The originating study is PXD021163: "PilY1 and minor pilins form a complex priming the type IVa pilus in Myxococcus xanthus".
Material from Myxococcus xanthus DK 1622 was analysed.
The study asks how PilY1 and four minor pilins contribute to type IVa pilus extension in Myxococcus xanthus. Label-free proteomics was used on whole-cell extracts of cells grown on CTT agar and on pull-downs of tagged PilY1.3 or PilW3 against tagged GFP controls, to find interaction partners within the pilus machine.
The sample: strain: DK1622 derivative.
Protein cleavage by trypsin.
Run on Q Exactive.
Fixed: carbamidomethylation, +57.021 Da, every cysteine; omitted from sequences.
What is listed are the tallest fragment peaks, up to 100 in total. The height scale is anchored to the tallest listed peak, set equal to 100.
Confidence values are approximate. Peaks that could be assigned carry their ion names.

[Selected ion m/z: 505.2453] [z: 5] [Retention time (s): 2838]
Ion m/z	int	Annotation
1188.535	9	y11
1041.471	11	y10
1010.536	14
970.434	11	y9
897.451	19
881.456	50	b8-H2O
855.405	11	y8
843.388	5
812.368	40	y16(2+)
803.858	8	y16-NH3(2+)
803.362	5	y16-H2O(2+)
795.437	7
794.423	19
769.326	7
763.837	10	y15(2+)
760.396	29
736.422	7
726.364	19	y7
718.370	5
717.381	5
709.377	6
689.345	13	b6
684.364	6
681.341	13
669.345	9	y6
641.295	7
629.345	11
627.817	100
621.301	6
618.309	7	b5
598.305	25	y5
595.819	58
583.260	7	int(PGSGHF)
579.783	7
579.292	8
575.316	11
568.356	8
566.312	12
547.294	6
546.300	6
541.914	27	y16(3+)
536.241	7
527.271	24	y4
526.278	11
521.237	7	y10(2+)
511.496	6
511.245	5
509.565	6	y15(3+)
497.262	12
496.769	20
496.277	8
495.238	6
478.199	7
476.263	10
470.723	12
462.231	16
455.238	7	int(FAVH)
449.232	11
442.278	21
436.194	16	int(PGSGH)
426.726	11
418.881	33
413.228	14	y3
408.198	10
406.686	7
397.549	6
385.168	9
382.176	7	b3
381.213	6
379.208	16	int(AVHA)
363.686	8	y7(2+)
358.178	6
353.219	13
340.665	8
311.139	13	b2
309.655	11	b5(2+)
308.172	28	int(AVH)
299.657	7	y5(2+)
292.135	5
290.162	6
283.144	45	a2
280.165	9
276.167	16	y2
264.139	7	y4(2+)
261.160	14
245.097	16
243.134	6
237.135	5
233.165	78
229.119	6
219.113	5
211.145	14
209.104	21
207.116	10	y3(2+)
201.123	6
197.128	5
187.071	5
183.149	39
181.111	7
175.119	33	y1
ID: YFAVHAPLPGSGHFADEGAANHTR
Confidence in the match: high
Other contenders: none
Mods: none | Chemical formula: C113H160N34O33 | Bond coverage: 17 of 23 | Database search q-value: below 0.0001 | Source protein: N-succinylarginine dihydrolase (astB, Q1DDF6) | Position in protein: 156-179 | Neutral mass: 2521.190 Da | Order taken from the database: Y1-F2, V4-H5, P7-L8, G10-H13